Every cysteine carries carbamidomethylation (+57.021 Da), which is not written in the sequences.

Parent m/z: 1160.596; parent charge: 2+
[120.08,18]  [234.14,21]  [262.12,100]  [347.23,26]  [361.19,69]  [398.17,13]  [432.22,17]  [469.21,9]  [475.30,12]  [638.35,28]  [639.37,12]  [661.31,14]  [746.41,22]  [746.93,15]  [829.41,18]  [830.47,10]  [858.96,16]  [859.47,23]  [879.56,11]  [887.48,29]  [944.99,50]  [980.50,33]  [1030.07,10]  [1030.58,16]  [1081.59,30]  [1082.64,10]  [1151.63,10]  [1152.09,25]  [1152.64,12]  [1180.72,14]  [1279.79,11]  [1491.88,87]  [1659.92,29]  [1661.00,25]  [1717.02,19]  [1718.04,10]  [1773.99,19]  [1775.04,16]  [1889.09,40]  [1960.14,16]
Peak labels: 234.14 [y2]; 347.23 [y3]; 638.35 [y5]; 1081.59 [y9]; 746.41 [y13²⁺]; 858.96 [y16²⁺]; 887.48 [y17²⁺]; 944.99 [y18²⁺]; 980.50 [y19²⁺]; 262.12 [b2]; 361.19 [b3]; 432.22 [b4]; 1152.09 [parent-NH3²⁺]; 120.08 [imm. F]
First choice: FNVAN[Deamidated]GGPAPDVVSDKIYQISK - 99%
Formula: C104H162N26O34
Calculated mass: 2319.1747 Da
Bonds covered: 10 of 21
Species: Homo sapiens
Precursor neutral mass: 2319.177 Da
Order not fixed by the main ion series: F1-N2, G7-A9, P10-V13, S14-I17, Y18-Q19, S21-K22

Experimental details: This one is from Homo sapiens. For digestion, trypsin was used. The fragmentation method was HCD.